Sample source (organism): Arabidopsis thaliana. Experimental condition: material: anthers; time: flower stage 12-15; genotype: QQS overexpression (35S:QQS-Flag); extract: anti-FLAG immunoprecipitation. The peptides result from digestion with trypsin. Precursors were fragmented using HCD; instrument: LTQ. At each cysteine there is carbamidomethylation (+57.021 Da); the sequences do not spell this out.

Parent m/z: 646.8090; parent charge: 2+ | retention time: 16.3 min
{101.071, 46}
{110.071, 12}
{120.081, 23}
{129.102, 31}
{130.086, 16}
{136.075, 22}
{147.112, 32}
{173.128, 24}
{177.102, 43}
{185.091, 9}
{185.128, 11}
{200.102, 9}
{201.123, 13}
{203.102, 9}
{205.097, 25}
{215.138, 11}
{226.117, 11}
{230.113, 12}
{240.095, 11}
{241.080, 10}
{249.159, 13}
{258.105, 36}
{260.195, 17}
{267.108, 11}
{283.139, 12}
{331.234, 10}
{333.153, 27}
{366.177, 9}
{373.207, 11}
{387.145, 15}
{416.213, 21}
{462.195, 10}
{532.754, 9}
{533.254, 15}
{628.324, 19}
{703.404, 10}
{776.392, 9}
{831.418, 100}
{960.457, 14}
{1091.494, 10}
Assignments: y1 (147.112) | y2 (260.195) | y8 (831.418) | y8^2 (416.213) | y9 (960.457) | b2 (205.097) | b3 (333.153) | b4 (462.195) | y1-H2O (129.102) | y1-NH3 (130.086) | a2 (177.102) | int QE-CO (230.113) | int QE-H2O (240.095) | int QE (258.105) | Imm-Q (101.071) | Imm-F (120.081)
Possible peptides:
1. GFQEPGSNSEIK [0.85]
Mods: none
Formula: C55H85N15O21
Calculated monoisotopic mass: 1291.6044 Da
Error: -0.8 ppm
Matched intensity: 61%
Bond coverage: 5 of 11
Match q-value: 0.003
Neutral mass: 1291.603 Da
Order taken from the database: G1-F2, P5-E10